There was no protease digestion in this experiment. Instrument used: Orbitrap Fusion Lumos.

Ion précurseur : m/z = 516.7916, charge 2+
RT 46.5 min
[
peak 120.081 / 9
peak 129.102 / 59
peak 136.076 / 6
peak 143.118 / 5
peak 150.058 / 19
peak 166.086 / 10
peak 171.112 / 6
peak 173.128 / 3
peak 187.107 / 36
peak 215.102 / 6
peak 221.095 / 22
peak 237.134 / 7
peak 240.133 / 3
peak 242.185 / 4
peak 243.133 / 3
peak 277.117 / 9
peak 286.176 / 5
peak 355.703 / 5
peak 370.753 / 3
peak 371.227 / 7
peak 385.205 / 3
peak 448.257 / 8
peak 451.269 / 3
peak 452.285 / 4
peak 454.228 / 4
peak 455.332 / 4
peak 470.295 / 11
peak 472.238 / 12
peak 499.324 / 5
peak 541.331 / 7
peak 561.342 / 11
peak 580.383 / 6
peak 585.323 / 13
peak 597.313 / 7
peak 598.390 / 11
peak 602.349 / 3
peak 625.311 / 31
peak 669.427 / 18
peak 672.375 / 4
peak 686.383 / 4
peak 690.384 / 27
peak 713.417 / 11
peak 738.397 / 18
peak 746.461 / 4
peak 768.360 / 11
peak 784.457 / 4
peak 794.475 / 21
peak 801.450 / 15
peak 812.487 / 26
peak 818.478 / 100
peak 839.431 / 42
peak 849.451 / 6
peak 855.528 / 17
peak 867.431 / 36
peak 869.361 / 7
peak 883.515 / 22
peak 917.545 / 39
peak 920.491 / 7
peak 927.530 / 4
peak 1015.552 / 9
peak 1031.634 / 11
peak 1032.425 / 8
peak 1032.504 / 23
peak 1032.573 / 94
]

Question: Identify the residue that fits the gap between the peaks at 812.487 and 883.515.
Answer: It works out to 71.028, which fits alanine (A) (residue mass 71.037).

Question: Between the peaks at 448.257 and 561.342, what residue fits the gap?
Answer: Here the gap is 113.085, a match for leucine or isoleucine (L/I) with its residue mass of 113.084.

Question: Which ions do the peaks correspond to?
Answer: y1 +M = 150.058; y2 +A = 221.095; y4 +KV = 448.257; y5 +L = 561.342; y6 +E = 690.384; y7 +K = 818.478; y8 +V = 917.545; b2 +DV = 215.102; b4 +KE = 472.238; b5 +L = 585.323; b6 +K = 713.417; b7 +V = 812.487; b8 +A = 883.515; y6-H2O = 672.375; y7-NH3 = 801.450; b4-H2O = 454.228; b7-H2O = 794.475; a2 = 187.107; a8 = 855.528; precursor = 1032.573; internal-VA-CO = 143.118; internal-VA = 171.112; internal-LK = 242.185; internal-EL = 243.133; internal-KEL = 371.227; internal-VKEL = 470.295; internal-KELK = 499.324

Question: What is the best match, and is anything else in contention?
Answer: DVKELKVAM - near certain

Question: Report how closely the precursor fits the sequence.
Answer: The calculated value is m/z 516.7915, and the resulting error is +0.1 ppm.

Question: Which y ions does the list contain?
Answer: y1, y2, y4, y5, y6, y7 and y8.

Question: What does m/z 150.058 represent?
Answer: Peak at m/z 150.058, assigned y1: the last residue (M), charge 1+.

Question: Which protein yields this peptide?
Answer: Centrin-2 (CETN2, P41208, Homo sapiens), residues 49 to 57.